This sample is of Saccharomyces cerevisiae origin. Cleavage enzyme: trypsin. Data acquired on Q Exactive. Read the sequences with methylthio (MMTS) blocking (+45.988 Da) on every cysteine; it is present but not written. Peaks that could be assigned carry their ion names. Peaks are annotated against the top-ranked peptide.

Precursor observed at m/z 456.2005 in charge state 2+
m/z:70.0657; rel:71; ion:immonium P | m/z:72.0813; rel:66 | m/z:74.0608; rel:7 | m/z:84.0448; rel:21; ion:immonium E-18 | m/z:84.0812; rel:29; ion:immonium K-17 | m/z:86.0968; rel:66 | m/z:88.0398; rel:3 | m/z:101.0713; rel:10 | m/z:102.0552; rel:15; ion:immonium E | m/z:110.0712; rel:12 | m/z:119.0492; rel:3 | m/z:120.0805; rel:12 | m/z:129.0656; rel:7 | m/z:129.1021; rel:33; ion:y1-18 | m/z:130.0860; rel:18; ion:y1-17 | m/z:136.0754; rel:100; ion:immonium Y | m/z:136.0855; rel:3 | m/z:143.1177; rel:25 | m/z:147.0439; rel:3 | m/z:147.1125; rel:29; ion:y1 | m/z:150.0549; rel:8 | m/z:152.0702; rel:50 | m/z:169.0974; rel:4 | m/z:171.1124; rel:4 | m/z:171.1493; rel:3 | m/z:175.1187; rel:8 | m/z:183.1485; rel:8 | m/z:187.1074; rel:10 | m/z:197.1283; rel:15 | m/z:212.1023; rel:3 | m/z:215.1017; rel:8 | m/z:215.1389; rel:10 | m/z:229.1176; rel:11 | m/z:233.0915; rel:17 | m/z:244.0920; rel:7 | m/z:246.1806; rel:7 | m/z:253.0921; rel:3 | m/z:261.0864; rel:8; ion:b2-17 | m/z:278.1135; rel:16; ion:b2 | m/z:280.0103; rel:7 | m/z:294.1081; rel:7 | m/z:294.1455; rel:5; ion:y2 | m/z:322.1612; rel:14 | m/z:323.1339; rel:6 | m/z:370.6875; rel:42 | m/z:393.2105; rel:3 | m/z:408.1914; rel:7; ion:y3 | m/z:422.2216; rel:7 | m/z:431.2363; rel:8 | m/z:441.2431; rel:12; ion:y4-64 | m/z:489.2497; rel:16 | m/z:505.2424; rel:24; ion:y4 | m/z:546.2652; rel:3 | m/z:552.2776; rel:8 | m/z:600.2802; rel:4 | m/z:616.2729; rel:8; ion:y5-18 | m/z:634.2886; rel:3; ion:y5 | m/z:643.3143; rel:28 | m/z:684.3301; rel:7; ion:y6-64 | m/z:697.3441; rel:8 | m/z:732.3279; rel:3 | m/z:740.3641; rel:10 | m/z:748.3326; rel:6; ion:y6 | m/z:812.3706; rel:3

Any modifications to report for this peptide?
Yes. Present: oxidation on M6.

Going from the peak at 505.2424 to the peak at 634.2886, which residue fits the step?
Observed difference: 129.0462. Matching residue: glutamate (E). Residue mass: 129.0426.

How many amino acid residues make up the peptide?
7 amino acid residues.

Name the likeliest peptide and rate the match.
YNEPNM[+15.9949]K (prob. 0.99)